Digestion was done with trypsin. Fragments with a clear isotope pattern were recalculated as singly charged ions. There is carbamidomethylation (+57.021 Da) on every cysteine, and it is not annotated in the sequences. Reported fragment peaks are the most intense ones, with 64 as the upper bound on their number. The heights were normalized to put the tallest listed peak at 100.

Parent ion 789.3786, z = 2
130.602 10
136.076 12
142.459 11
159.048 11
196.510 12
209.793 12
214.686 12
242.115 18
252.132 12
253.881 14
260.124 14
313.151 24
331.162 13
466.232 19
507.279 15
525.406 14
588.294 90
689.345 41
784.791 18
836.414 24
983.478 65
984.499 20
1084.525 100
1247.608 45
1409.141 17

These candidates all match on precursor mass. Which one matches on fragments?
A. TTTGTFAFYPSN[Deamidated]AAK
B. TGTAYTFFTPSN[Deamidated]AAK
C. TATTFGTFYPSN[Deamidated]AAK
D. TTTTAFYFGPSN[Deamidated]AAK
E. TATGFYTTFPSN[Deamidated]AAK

Answer B: TGTAYTFFTPSN[Deamidated]AAK. Counting the matched b and y ions gives 1 for A, 8 for B, 1 for C, 1 for D and 4 for E.

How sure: 0.85
Identified fragments:
y10	1084.525
y6	588.294
y9	983.478
y11	1247.608
y7	689.345
y8	836.414
b4-H2O	313.151
b3-H2O	242.115
b3	260.124
b4	331.162
Imm-Y	136.076